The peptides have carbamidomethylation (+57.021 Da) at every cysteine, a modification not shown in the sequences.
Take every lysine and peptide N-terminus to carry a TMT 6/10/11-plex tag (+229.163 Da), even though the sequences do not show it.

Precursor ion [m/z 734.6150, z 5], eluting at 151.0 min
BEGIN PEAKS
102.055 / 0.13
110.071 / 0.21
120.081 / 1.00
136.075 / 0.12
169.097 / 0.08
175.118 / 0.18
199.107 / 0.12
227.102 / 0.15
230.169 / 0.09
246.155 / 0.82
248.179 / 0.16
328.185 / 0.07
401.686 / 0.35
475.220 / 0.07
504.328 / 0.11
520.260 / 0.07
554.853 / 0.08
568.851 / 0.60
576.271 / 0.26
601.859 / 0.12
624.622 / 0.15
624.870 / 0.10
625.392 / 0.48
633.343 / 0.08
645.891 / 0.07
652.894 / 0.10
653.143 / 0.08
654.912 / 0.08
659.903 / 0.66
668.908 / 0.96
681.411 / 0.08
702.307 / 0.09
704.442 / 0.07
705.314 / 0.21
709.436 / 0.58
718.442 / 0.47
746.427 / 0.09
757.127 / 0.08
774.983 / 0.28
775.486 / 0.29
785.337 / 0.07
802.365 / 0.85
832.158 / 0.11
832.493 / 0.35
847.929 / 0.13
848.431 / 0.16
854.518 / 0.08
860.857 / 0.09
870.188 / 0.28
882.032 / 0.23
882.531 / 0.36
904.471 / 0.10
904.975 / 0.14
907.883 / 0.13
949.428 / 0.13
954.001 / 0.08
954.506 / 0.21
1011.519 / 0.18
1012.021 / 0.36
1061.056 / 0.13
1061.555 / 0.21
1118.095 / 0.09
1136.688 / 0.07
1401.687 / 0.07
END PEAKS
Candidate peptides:
1. LRPLVQAELSVLVDVLHRPELLFPENTDAR - very high, 99%
Elemental formula: C163[13C]4H275N44[15N]O47; Calculated mass: 3668.0617 Da; Error: -6.3 ppm; Intensity explained: 82%; From protein: Inositol 1,4,5-trisphosphate-gated calcium channel ITPR1 (Itpr1, P11881); Species: Mus musculus; Observed mass: 3668.039 Da; Residues the ladder does not order: L1-V5, Q6-A7, H17-R18, P19-E20, N26-D28
Fragment ions: 175.118 = y1 | 246.155 = y2 | 576.271 = y5 | 705.314 = y6 | 802.365 = y7 | 401.686 = y7²⁺ | 949.428 = y8 | 475.220 = y8²⁺ | 1401.687 = y12 | 847.929 = y14²⁺ | 904.471 = y15²⁺ | 954.001 = y16²⁺ | 1011.519 = y17²⁺ | 1061.056 = y18²⁺ | 954.506 = y25³⁺ | 504.328 = b7²⁺ | 1136.688 = b8 | 568.851 = b8²⁺ | 625.392 = b9²⁺ | 668.908 = b10²⁺ | 718.442 = b11²⁺ | 774.983 = b12²⁺ | 882.032 = b14²⁺ | 832.158 = b20³⁺ | 785.337 = y7-NH3 | 659.903 = b10-H2O²⁺ | 709.436 = b11-H2O²⁺ | 199.107 = internal PE-CO | 227.102 = internal PE | 328.185 = internal LVD | 520.260 = internal HRPE | 102.055 = imm. E | 110.071 = imm. H | 120.081 = imm. F | 230.169 = intact tag | 775.486 = b12²⁺ isotope | 848.431 = y14²⁺ isotope | 882.531 = b14²⁺ isotope | 904.975 = y15²⁺ isotope | 1012.021 = y17²⁺ isotope | 1061.555 = y18²⁺ isotope

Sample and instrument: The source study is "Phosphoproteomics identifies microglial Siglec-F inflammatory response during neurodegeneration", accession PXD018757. Organism: Mus musculus. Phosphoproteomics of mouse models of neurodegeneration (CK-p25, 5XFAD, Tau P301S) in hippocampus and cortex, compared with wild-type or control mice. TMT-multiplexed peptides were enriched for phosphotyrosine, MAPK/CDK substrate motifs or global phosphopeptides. The sample: method: TMT labelled, phosphopeptide enrichment, LC-MS/MS; extract: phosphotyrosine enrichment. The proteins had been digested by trypsin. The technique used to fragment the peptides was HCD.